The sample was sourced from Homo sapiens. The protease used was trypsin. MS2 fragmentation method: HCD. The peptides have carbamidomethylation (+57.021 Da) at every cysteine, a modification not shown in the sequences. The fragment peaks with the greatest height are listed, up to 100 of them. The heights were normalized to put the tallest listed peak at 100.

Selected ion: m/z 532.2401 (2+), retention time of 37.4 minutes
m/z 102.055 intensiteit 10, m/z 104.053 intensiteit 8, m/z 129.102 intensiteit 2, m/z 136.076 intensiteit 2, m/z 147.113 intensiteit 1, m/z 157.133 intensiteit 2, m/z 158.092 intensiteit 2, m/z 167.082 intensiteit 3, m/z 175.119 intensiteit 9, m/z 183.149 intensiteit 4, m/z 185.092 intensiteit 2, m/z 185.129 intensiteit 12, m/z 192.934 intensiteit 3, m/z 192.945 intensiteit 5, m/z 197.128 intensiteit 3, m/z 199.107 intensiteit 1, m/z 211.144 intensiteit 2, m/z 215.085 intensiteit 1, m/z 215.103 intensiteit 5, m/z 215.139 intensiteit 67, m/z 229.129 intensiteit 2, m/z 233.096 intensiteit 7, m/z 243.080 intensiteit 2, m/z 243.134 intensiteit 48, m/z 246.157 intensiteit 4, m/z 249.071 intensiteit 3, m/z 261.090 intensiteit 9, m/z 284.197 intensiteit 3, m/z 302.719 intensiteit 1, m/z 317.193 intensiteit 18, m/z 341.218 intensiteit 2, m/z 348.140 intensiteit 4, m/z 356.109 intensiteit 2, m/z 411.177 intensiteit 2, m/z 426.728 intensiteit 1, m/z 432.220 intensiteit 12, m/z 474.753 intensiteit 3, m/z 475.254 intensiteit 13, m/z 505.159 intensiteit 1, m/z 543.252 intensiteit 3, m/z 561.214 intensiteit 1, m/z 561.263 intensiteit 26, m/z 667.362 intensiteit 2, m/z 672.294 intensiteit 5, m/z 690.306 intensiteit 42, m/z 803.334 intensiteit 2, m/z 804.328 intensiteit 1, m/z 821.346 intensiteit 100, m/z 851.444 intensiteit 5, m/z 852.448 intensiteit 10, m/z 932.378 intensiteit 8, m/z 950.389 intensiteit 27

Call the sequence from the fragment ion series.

The precursor's neutral mass is 1062.466 Da, given m/z 532.2401 and charge 2+.

y ladder as read from the C-terminus, with water plus a proton (19.018) as the base:
y1 175.119: +156.101 = R
y2 246.157: +71.038 = A
y3 317.193: +71.036 = A
y4 432.220: +115.027 = D
y5 561.263: +129.043 = E
y6 690.306: +129.043 = E
y7 821.346: +131.040 = M
y8 950.389: +129.043 = a mass that would fit E
Subtracting the last y ion from MH+: 113.08 = L/I

These singly charged ions give only part of the sequence: L[gap 129.043]MEEDAAR. Leu and Ile weigh the same, so both are written L.

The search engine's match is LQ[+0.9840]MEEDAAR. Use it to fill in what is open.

- Q[+0.9840]: calculated 129.043, observed 129.043
Whole peptide: calculated 1062.465 Da, measured 1062.466.

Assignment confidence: 99%
Fragment assignments:
- y1, 175.119
- y2, 246.157
- y3, 317.193
- y4, 432.220
- y5, 561.263
- y6, 690.306
- y7, 821.346
- y7^2+, 411.177
- y8, 950.389
- b2, 243.134
- y1-17, 158.092
- y2-17, 229.129
- y5-18, 543.252
- y6-18, 672.294
- y7-18, 803.334
- y7-17, 804.328
- y8-18, 932.378
- a2, 215.139
- internal-Q[+0.9840]M-28, 233.096
- internal-Q[+0.9840]M, 261.090
- internal-MEED, 505.159
- imm(E), 102.055
- imm(M), 104.053